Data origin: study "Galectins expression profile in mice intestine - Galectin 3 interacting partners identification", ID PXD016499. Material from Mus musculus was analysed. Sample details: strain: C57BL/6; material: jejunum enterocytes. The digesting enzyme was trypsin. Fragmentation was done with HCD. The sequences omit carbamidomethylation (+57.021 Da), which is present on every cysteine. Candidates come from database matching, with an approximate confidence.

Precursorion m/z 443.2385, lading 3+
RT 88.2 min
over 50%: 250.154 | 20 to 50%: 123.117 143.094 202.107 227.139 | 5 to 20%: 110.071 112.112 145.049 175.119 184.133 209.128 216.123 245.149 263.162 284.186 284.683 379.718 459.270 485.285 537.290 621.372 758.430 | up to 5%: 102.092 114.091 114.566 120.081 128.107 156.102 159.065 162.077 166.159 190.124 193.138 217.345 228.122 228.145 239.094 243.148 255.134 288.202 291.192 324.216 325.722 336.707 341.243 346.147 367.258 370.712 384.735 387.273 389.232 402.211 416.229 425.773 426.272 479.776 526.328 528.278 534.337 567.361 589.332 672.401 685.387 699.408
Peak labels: 227.139 [a2+]; 621.372 [y5+]; 110.071 [immonium H]; 379.718 [y6++]; 758.430 [y6+]; 537.290 [y9++]; 175.119 [y1+]; 534.337 [y4+]; 370.712 [y6-H2O++]; 120.081 [immonium F]; 387.273 [y3+]; 288.202 [y2+]; 479.776 [y8++]; 255.134 [b2+]
Call: (+26)-DLDSLHSFVLR
Confidence: moderate, 80%
Other possibilities: none
Measured neutral mass: 1326.694 Da